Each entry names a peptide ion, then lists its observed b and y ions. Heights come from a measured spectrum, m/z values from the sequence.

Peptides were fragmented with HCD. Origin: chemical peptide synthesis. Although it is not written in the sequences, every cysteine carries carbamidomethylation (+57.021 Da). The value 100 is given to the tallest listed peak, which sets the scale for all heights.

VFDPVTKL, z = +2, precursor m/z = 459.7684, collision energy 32
132.102 2 y1
247.144 22 b2
260.197 27 y2
279.186 13 y5(2+)
336.700 1 y6(2+)
361.245 42 y3
362.171 12 b3
460.313 11 y4
557.366 100 y5
672.393 38 y6
819.461 21 y7

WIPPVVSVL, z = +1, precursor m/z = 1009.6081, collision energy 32
300.171 4 b2
613.392 4 y6
692.413 5 b6
710.445 100 y7

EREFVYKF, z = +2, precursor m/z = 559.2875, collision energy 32
166.086 12 y1
286.151 2 b2
294.181 22 y2
415.194 4 b3
457.245 5 y3
476.748 2 b7(2+)
494.766 3 y7(2+)
562.262 16 b4
661.330 73 b5
824.394 100 b6
952.489 14 b7

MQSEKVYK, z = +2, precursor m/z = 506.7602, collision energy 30
147.113 23 y1
260.106 36 b2
310.176 18 y2
409.245 5 y3
441.240 16 y7(2+)
537.340 5 y4
666.382 6 y5
753.414 100 y6
866.408 6 b7
881.473 33 y7

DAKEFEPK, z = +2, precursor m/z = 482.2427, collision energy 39
147.113 19 y1
187.071 4 b2
244.166 100 y2
315.166 3 b3
373.208 3 y3
389.211 8 y6(2+)
424.729 4 y7(2+)
444.209 11 b4
520.277 9 y4
591.277 6 b5
649.319 21 y5
720.320 4 b6
777.414 7 y6

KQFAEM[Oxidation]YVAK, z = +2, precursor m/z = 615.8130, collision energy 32
147.113 45 y1
218.150 71 y2
257.161 21 b2
317.218 20 y3
376.176 14 b6(2+)
404.229 12 b3
475.266 7 b4
480.282 20 y4
542.760 18 b9(2+)
604.309 14 b5
627.317 14 y5
751.344 25 b6
756.360 18 y6
827.397 43 y7
914.408 29 b7
974.465 100 y8
1013.476 9 b8
1084.513 11 b9
1102.524 32 y9

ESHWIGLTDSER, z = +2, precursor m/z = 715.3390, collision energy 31
175.119 18 y1
354.141 62 b3
391.194 23 y3
506.221 5 y4
540.220 30 b4
607.302 37 y10(2+)
650.818 3 y11(2+)
653.304 13 b5
710.326 4 b6
720.352 9 y6
777.374 100 y7
823.410 3 b7
890.458 91 y8
1076.537 63 y9

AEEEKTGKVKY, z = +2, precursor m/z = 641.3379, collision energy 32
201.087 100 b2
310.176 95 y2
330.130 29 b3
459.172 25 b4
541.298 21 y9(2+)
550.801 94 b10(2+)
594.361 18 y5
605.819 17 y10(2+)
688.315 18 b6
695.409 48 y6
823.504 23 y7
952.546 16 y8
972.500 71 b9
1081.589 31 y9

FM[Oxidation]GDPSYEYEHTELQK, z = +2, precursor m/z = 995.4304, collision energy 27
147.113 7 y1
275.171 15 y2
295.111 49 b2
352.133 12 b3
388.255 18 y3
467.159 100 b4
517.298 9 y4
618.346 15 y5
651.244 7 b6
670.312 5 y10(2+)
755.405 25 y6
762.354 86 y12(2+)
801.806 3 b13(2+)
814.308 9 b7
819.868 4 y13(2+)
848.378 27 y14(2+)
858.348 3 b14(2+)
884.447 13 y7
921.896 11 y15(2+)
922.378 17 b15(2+)
943.350 10 b8
1047.510 28 y8
1106.414 4 b9
1176.553 23 y9
1235.456 3 b10
1339.616 14 y10
1372.515 5 b11
1426.649 10 y11
1473.563 3 b12
1523.701 100 y12
1602.605 5 b13
1638.728 5 y13
1695.750 26 y14
1715.689 5 b14